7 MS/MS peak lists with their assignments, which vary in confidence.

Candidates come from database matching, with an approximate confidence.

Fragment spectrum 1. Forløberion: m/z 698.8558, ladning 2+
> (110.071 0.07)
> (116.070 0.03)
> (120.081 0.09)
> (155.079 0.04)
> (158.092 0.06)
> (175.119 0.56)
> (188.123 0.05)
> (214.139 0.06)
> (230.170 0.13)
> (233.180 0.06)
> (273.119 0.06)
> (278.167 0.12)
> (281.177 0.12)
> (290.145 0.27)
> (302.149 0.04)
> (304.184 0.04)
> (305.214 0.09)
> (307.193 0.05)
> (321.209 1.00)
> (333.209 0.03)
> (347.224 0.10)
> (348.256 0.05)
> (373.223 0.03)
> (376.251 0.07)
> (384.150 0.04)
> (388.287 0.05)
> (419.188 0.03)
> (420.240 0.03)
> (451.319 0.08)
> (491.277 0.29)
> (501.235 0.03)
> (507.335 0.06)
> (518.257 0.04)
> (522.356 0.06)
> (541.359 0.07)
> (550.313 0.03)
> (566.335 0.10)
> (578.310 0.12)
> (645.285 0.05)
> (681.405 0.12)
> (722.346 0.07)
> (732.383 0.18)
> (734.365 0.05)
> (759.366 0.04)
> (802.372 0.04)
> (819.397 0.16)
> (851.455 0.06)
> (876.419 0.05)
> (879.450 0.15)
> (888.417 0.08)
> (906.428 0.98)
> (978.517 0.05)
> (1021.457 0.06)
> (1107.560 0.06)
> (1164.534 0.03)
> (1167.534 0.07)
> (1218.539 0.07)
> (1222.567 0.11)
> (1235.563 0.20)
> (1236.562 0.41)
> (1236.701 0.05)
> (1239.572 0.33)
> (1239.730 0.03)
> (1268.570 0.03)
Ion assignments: 175.119 (y1 +R) | 290.145 (y2 +D) | 419.188 (y3 +E) | 518.257 (y4 +V) | 722.346 (y6 +GF) | 819.397 (y7 +P) | 906.428 (y8 +S) | 1021.457 (y9 +D) | 376.251 (b1 +(+304.21)-A) | 491.277 (b2 +D) | 578.310 (b3 +S) | 732.383 (b5 +PG) | 879.450 (b6 +F) | 978.517 (b7 +V) | 1107.560 (b8 +E) | 158.092 (y1-NH3) | 273.119 (y2-NH3) | 501.235 (y4-NH3) | 802.372 (y7-NH3) | 888.417 (y8-H2O) | 348.256 (a1) | 550.313 (a3) | 851.455 (a6) | 155.079 (PG internal) | 302.149 (PGF internal) | 645.285 (PGFVED internal) | 120.081 (Imm-F) | 305.214 (cleaved tag)
Proposed sequence: (+304.21)-ADSPGFVEDR (0.99)
Calculated monoisotopic mass: 1395.6955 Da; Bonds covered: 9 of 9

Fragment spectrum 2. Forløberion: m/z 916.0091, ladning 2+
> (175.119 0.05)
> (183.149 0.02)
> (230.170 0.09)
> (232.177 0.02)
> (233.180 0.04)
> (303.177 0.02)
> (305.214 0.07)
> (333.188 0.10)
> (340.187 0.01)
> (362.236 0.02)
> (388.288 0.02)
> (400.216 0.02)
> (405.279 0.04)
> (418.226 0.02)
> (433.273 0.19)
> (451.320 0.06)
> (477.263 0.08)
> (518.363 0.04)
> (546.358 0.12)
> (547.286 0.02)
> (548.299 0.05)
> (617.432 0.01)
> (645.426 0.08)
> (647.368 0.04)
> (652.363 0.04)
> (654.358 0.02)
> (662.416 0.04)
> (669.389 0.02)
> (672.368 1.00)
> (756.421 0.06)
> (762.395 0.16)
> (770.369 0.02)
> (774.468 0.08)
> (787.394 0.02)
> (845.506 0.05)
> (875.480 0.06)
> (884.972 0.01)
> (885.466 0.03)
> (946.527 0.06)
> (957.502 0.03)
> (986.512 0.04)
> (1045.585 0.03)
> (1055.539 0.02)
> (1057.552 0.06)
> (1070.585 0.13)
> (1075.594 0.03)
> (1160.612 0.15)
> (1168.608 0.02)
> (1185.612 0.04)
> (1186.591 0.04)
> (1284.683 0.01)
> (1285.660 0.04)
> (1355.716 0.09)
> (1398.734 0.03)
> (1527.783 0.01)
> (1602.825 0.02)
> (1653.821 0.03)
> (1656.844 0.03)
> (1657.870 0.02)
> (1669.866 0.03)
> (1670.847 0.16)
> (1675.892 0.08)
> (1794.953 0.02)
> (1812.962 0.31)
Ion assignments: 451.320 (y1 +K(+304.21)) | 669.389 (y2 +W(+31.99)) | 756.421 (y3 +S) | 885.466 (y4 +E) | 986.512 (y5 +T) | 1057.552 (y6 +A) | 1186.591 (y7 +E) | 1285.660 (y8 +V) | 1398.734 (y9 +I) | 433.273 (b1 +(+304.21)-Q) | 546.358 (b2 +I) | 645.426 (b3 +V) | 774.468 (b4 +E) | 845.506 (b5 +A) | 1075.594 (b7 +TE) | 652.363 (y2-NH3) | 405.279 (a1) | 518.363 (a2) | 617.432 (a3) | 305.214 (cleaved tag)
Proposed sequence: (+304.21)-QIVEATESW(+31.99)K(+304.21) (0.90)
Calculated monoisotopic mass: 1830.0020 Da; Bonds covered: 9 of 9

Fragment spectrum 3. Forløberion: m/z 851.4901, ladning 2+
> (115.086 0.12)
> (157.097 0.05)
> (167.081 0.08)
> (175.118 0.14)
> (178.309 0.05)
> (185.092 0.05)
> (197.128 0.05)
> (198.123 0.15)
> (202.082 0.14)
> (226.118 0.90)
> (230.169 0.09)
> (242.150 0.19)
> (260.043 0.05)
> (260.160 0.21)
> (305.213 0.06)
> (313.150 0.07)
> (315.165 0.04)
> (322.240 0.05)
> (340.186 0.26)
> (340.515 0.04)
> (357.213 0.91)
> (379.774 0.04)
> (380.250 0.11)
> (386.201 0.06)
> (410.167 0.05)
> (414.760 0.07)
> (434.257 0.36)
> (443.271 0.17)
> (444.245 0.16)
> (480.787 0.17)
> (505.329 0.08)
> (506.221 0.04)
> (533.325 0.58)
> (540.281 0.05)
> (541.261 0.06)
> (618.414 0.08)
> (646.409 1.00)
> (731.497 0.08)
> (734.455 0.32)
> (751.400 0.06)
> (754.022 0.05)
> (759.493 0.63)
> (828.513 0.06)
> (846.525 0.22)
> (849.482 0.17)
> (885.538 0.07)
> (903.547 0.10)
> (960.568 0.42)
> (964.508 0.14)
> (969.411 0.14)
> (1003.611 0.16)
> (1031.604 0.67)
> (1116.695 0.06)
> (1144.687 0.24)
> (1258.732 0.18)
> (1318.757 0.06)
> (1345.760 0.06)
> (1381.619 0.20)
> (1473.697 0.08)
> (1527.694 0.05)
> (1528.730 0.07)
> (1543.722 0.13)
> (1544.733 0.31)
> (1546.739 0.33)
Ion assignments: 260.160 (y2 +QL) | 357.213 (y3 +P) | 444.245 (y4 +S) | 434.257 (b1 +(+304.21)-E) | 533.325 (b2 +V) | 646.409 (b3 +I) | 759.493 (b4 +L) | 846.525 (b5 +S) | 903.547 (b6 +G) | 960.568 (b7 +G) | 1031.604 (b8 +A) | 1144.687 (b9 +I) | 1258.732 (b10 +N) | 1345.760 (b11 +S) | 242.150 (y2-H2O) | 340.186 (y3-NH3) | 540.281 (y5-H2O) | 541.261 (y5-NH3) | 828.513 (b5-H2O) | 885.538 (b6-H2O) | 505.329 (a2) | 618.414 (a3) | 731.497 (a4) | 1003.611 (a8) | 1116.695 (a9) | 157.097 (SP-CO internal) | 167.081 (SP-H2O internal) | 185.092 (SP internal) | 198.123 (PQ-CO internal) | 202.082 (NS internal) | 226.118 (PQ internal) | 313.150 (SPQ internal) | 315.165 (INS internal) | 386.201 (AINS internal) | 305.213 (cleaved tag)
Proposed sequence: (+304.21)-EVILSGGAINSPQL (0.99)
Calculated monoisotopic mass: 1700.9633 Da; Bonds covered: 12 of 13

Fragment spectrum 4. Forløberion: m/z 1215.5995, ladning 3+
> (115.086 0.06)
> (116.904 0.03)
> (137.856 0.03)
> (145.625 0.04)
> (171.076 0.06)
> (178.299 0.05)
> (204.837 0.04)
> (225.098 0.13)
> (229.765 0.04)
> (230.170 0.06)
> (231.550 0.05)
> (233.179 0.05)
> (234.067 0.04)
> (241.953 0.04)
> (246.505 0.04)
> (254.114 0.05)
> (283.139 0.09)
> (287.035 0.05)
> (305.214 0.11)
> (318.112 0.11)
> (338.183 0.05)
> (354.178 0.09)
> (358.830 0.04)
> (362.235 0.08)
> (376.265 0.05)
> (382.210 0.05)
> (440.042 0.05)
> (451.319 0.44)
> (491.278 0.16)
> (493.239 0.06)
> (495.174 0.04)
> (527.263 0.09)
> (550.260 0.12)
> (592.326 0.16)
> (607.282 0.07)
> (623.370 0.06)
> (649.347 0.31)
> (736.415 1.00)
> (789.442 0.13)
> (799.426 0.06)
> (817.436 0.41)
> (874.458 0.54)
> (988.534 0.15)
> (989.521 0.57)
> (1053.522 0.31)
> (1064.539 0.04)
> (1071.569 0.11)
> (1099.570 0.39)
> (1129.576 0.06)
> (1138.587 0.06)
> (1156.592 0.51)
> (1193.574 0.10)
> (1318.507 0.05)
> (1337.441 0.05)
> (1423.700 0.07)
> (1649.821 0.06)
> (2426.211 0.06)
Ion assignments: 451.319 (y1 +K(+304.21)) | 623.370 (y3 +GD) | 736.415 (y4 +P(+15.99)) | 1053.522 (y7 +P(+15.99)GM(+15.99)) | 527.263 (y7^2+) | 362.235 (b1 +(+304.21)-G) | 491.278 (b2 +E) | 592.326 (b3 +T) | 649.347 (b4 +G) | 817.436 (b6 +PA) | 874.458 (b7 +G) | 1099.570 (b9 +PQ) | 1156.592 (b10 +G) | 1423.700 (b13 +PP(+15.99)G) | 989.521 (y7-CH4SO) | 799.426 (b6-H2O) | 1138.587 (b10-H2O) | 789.442 (a6) | 1071.569 (a9) | 171.076 (P(+15.99)G internal) | 283.139 (GPQ internal) | 318.112 (P(+15.99)GM(+15.99) internal) | 354.178 (AGPQ internal) | 493.239 (PQGPP(+15.99) internal) | 550.260 (PQGPP(+15.99)G internal) | 305.214 (cleaved tag)
Proposed sequence: (+304.21)-GETGPAGPQGPP(+15.99)GP(+15.99)QGPSGLSIQGMP(+15.99)GM(+15.99)P(+15.99)GDK(+304.21) (0.20) or (+304.21)-GETGPAGPQGP(+15.99)PGPQGPSGLSIQGM(+15.99)P(+15.99)GM(+15.99)P(+15.99)GDK(+304.21) (0.10)

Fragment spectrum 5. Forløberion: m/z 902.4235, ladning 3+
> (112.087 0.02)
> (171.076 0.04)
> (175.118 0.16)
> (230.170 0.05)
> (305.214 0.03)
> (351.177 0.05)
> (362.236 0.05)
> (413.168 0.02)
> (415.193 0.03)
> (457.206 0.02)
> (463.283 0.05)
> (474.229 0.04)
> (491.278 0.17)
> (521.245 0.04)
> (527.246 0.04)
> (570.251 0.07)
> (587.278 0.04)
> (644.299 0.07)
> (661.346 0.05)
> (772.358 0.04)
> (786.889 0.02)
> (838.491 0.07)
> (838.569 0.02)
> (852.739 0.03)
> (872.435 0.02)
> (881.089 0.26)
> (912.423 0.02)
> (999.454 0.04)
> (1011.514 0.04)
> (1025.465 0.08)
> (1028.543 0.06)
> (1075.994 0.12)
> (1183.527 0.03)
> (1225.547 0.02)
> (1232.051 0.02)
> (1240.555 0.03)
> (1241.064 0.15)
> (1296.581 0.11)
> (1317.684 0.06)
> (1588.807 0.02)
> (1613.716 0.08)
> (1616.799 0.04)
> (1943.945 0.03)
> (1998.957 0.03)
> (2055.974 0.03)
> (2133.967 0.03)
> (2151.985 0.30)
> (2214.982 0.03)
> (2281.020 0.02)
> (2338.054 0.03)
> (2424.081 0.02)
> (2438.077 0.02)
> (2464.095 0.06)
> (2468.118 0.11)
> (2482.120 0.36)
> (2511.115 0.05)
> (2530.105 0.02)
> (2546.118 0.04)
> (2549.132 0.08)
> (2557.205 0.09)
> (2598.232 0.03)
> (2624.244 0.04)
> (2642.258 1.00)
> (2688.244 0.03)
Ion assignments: 175.118 (y1 +R) | 474.229 (y4 +P(+15.99)GE) | 587.278 (y5 +P(+15.99)) | 644.299 (y6 +G) | 772.358 (y7 +Q) | 2214.982 (y22) | 362.236 (b1 +(+304.21)-G) | 491.278 (b2 +E) | 661.346 (b4 +P(+15.99)G) | 872.435 (b7 +PGG) | 1028.543 (b8 +R) | 1616.799 (b14) | 457.206 (y4-NH3) | 570.251 (y5-NH3) | 1025.465 (y10-CH4SO) | 1183.527 (y12-CH4SO) | 1296.581 (y13-CH4SO) | 1613.716 (y16-CH4SO) | 1011.514 (b8-NH3) | 463.283 (a2) | 1588.807 (a14) | 881.089 (prec-CH4SO^3+) | 112.087 (Imm-R-NH3) | 305.214 (cleaved tag)
Proposed sequence: (+304.21)-GEP(+15.99)GPGGRP(+15.99)GFP(+15.99)GTP(+15.99)GM(+15.99)QGP(+15.99)P(+15.99)GER (0.40)

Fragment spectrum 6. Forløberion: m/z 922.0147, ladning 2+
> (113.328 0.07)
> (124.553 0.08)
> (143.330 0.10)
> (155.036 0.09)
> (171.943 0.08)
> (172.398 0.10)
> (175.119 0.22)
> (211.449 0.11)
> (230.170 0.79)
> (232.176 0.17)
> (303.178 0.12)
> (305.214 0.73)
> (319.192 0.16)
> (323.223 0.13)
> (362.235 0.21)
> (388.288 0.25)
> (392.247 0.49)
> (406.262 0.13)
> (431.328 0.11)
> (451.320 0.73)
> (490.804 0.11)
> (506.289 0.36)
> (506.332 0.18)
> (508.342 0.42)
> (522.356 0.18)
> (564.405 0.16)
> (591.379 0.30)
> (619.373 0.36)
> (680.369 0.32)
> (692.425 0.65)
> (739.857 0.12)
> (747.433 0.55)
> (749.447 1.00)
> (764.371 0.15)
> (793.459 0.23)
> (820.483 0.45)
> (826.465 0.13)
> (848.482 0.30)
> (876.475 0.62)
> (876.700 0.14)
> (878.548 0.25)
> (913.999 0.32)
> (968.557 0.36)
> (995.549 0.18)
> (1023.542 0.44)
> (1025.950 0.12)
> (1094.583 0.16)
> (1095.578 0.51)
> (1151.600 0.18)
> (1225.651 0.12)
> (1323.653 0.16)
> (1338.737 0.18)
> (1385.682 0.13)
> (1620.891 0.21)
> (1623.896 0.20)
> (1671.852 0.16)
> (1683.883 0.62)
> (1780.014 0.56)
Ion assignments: 451.320 (y1 +K(+304.21)) | 508.342 (y2 +G) | 692.425 (y4 +PS) | 749.447 (y5 +G) | 820.483 (y6 +A) | 392.247 (b1 +(+304.21)-S) | 506.289 (b2 +N) | 619.373 (b3 +L) | 747.433 (b4 +Q) | 876.475 (b5 +E) | 1023.542 (b6 +F) | 1094.583 (b7 +A) | 1151.600 (b8 +G) | 591.379 (a3) | 848.482 (a5) | 995.549 (a6) | 305.214 (cleaved tag)
Proposed sequence: (+304.21)-SNLQEFAGPSGK(+304.21) (0.99)
Calculated monoisotopic mass: 1842.0133 Da; Bonds covered: 10 of 11

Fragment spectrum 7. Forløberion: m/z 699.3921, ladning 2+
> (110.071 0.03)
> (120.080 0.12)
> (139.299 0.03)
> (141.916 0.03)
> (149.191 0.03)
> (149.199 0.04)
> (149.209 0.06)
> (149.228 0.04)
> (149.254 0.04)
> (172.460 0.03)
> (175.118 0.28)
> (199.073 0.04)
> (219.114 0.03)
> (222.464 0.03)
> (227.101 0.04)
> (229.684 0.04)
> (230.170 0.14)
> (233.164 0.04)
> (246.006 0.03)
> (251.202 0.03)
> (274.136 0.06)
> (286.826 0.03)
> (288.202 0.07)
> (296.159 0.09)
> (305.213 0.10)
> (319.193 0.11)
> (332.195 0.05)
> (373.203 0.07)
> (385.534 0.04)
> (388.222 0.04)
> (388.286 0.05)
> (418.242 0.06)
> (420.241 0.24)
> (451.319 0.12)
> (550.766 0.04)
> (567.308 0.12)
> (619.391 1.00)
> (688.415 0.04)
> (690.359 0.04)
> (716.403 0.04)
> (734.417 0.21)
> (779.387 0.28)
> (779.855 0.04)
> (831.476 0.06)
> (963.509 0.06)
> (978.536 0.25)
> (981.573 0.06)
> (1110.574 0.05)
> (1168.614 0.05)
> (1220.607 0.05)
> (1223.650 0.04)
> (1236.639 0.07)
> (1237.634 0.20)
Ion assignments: 175.118 (y1 +R) | 288.202 (y2 +I) | 619.391 (y5 +LAF) | 734.417 (y6 +N(+0.98)) | 831.476 (y7 +P) | 978.536 (y8 +F) | 420.241 (b1 +(+304.21)-D) | 567.308 (b2 +F) | 779.387 (b4 +PN(+0.98)) | 963.509 (b6 +LA) | 1110.574 (b7 +F) | 1223.650 (b8 +I) | 418.242 (y3-NH3) | 219.114 (AF internal) | 332.195 (LAF internal) | 120.080 (Imm-F) | 305.213 (cleaved tag)
Proposed sequence: (+304.21)-DFPN(+0.98)LAFIR (0.99)
Calculated monoisotopic mass: 1396.7675 Da; Bonds covered: 7 of 8

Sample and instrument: Biological source: Mus musculus. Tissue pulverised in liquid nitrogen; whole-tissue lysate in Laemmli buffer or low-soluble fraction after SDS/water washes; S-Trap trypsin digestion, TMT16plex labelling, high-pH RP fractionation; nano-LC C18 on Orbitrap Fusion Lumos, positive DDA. enzyme=trypsin. These spectra were measured on Orbitrap Fusion Lumos.